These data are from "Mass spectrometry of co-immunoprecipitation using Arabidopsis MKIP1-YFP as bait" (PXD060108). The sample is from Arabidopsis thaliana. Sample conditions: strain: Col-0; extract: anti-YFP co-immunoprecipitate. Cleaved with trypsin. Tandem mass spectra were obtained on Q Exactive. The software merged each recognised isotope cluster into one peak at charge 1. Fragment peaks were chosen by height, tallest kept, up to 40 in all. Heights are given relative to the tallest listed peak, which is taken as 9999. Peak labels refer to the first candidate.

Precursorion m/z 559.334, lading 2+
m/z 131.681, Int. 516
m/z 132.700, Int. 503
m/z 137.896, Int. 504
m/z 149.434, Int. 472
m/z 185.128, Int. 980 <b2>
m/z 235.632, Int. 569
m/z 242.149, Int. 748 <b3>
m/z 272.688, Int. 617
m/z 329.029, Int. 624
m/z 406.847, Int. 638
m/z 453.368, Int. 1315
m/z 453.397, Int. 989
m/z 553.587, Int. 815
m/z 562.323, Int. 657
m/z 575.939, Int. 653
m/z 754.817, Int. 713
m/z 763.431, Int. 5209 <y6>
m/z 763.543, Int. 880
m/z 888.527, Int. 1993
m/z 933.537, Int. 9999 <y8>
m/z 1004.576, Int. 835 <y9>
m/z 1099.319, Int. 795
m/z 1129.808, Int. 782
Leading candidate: LAGLLENFIK
P(correct): 90%
Mods: none
Monoisotopic mass: 1116.6543 Da
Bond coverage: 4 of 9